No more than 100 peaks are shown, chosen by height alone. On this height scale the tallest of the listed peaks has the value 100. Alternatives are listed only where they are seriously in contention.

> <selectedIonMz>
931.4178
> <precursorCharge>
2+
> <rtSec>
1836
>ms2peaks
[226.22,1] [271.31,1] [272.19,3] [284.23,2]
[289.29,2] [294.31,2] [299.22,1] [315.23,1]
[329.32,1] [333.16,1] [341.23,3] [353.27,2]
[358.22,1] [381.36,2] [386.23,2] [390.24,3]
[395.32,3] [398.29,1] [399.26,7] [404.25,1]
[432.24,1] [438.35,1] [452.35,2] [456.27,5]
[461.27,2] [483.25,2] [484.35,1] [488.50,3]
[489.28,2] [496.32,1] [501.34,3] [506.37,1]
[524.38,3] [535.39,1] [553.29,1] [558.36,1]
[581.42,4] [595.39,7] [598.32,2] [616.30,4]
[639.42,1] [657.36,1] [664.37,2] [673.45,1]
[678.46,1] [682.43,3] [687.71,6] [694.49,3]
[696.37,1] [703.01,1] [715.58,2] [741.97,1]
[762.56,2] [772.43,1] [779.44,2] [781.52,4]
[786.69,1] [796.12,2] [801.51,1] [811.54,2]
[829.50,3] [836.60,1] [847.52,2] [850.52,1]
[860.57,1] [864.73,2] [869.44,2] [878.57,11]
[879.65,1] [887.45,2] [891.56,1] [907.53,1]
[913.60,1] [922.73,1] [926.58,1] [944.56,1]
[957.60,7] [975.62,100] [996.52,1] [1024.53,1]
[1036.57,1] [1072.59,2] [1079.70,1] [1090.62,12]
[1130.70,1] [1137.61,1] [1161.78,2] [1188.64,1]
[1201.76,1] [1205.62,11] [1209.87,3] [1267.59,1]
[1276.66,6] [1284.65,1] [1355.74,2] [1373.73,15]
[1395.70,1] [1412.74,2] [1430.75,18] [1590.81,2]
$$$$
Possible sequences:
* GDVC[Carbamidomethyl]GPADDPPSVAETFK (99%)
Modifications: carbamidomethylation on C4 | Theoretical neutral mass: 1860.8200 Da | Precursor mass error: +0.6 ppm | Cleavages seen: 13 of 17 | Measured neutral mass: 1860.821 Da | Residues the ladder does not order: G1-V3, T16-K18
Peak identities:
272.19 b3
395.32 y3
461.27 a5
488.50 y9 2+
524.38 y4
595.39 y5
687.71 y13 2+
694.49 y6
781.52 y7
796.12 y15 2+
878.57 y8
879.65 y8 isotope
887.45 b9
957.60 y9-H2O
975.62 y9
1090.62 y10
1205.62 y11
1276.66 y12
1373.73 y13
1412.74 y14-H2O
1430.75 y14
1590.81 y15

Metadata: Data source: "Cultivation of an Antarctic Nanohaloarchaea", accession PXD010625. The study cultivates the Antarctic nanohaloarchaeon Candidatus Nanohaloarchaeum antarcticus and shows it depends on the haloarchaeal host Halorubrum lacusprofundi. Proteomics of an enrichment co-culture rich in the nanohaloarchaeon assessed its metabolic pathways and the very large SPEARE protein. Protein from one culture was separated by gel electrophoresis into molecular-weight slices, and each slice was analysed. The sample: run type: fraction series; organism: Candidatus Nanohaloarchaeum antarcticus with Halorubrum lacusprofundi (enrichment co-culture); material: cells (whole cell protein extract); extract: SDS-PAGE gel slice, in-gel trypsin digest; fraction: gel slice 52-95 kDa. Digestion protease: trypsin. Instrument | Orbitrap Fusion Lumos. The fragment scans are low resolution (about ±0.5 m/z).